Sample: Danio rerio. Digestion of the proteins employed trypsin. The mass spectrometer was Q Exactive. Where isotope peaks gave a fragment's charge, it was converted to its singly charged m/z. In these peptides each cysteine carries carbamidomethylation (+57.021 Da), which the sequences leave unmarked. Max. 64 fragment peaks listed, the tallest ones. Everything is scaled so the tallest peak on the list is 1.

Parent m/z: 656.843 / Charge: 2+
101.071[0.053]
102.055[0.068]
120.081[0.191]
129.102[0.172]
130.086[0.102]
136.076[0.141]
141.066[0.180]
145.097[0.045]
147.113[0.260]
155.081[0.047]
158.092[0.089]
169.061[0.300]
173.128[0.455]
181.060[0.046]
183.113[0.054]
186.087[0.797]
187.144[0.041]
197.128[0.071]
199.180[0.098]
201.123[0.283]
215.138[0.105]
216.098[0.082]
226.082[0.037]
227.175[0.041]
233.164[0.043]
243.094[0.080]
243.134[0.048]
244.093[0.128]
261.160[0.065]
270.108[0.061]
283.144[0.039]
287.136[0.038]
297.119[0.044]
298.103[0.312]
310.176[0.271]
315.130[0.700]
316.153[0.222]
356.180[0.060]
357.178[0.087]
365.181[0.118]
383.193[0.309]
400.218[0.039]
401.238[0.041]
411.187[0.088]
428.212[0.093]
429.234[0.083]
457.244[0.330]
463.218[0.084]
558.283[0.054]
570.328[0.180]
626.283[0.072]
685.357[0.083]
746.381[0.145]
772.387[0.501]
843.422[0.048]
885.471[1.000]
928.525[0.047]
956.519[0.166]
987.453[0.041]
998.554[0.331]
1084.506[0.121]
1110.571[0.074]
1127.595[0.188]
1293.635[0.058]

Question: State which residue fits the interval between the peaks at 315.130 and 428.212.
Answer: That is a gap of 113.082, so it matches leucine or isoleucine (L/I) (residue mass 113.084).

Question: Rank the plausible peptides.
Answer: ANEILSDIFYK
ID confidence: 99%

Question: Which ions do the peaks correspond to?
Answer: {"102.055": "imm. E", "120.081": "imm. F", "129.102": "y_1-18", "130.086": "y_1-17", "136.076": "imm. Y", "147.113": "y_1", "158.092": "a_2", "169.061": "b_2-17", "173.128": "internal LS-28", "183.113": "internal LS-18", "186.087": "b_2", "199.180": "internal IL-28", "201.123": "internal LS", "215.138": "internal EI-28", "216.098": "internal NE-28", "226.082": "internal NE-18", "227.175": "internal IL", "233.164": "internal IF-28", "243.134": "internal EI", "244.093": "internal NE", "261.160": "internal IF", "287.136": "a_3", "297.119": "b_3-18", "298.103": "b_3-17", "310.176": "y_2", "315.130": "b_3", "357.178": "internal NEI", "400.218": "a_4", "411.187": "b_4-17", "428.212": "b_4", "429.234": "internal ILSD", "457.244": "y_3", "463.218": "internal SDIF", "570.328": "y_4", "685.357": "y_5", "772.387": "y_6", "885.471": "y_7", "998.554": "y_8", "1110.571": "y_9-17", "1127.595": "y_9"}

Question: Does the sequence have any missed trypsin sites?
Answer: None.

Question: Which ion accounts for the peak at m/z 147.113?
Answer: m/z 147.113 is assigned as y_1, that is, the last residue (K), charge 1+.

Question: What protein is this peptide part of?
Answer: Nebulin isoform X1 (neb, A0AC58GGB3), residues 4318 to 4328.

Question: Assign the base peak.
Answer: What appears at m/z 885.471 is y_7, namely the last 7 residues (LSDIFYK), charge 1+.